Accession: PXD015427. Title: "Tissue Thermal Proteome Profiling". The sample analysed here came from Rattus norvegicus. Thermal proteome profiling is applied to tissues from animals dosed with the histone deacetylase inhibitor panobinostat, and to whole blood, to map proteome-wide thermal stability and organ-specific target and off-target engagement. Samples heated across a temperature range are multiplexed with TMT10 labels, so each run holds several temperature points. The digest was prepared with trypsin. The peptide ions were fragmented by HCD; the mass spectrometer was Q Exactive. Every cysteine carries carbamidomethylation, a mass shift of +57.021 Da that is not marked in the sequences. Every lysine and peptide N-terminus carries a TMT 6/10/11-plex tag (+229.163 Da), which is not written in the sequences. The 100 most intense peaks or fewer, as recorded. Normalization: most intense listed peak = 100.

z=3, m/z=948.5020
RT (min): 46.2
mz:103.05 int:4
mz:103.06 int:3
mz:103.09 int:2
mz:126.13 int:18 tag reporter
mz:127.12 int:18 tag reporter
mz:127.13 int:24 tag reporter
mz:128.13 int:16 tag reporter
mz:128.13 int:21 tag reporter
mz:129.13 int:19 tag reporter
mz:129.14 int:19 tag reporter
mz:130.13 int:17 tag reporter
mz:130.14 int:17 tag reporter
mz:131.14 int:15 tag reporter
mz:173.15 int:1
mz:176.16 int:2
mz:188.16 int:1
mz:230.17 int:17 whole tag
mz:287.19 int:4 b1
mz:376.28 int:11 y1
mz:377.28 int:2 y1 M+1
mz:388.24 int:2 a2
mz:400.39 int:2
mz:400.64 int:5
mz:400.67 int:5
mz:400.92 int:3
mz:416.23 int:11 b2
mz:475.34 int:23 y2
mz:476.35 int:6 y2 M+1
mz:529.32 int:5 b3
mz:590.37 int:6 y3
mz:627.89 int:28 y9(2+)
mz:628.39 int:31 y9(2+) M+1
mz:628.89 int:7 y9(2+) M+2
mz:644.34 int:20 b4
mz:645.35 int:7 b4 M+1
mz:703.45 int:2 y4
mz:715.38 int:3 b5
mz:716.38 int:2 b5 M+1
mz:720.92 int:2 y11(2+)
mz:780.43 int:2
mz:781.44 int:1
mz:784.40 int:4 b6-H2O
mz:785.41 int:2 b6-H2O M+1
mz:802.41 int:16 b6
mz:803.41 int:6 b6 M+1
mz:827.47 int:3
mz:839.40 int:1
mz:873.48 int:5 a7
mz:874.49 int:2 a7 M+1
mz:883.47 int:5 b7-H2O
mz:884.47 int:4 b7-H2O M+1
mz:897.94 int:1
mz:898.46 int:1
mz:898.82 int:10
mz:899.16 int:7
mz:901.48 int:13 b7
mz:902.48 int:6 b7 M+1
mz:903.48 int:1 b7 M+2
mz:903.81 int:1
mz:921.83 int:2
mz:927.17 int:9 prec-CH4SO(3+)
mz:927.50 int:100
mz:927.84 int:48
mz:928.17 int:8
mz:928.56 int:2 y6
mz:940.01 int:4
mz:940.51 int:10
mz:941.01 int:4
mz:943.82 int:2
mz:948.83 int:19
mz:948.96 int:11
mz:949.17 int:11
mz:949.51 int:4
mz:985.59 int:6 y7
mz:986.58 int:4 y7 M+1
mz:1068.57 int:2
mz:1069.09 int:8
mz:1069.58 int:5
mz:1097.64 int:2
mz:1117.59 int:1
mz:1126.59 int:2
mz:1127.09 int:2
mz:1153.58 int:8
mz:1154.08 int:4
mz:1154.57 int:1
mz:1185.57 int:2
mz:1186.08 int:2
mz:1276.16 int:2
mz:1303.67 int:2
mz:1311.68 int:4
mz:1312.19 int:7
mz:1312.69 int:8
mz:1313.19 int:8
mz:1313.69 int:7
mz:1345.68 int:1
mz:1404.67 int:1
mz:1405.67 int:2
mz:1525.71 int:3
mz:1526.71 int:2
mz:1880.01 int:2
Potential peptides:
1) GEIDASVPEM[+15.9949]EADLRGPQIDVK: 0.99
Elemental formula: C116[13C]8H205N29[15N]2O42S
Theoretical neutral mass: 2842.4788 Da
Mass error: +1.9 ppm
Intensity explained: 55%
Cleavages seen: 15 of 21
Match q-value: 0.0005
Protein match: AHNAK nucleoprotein (Ahnak, A0ABK0LFP9)
Protein positions: 1939-1960
Precursor neutral mass: 2842.484 Da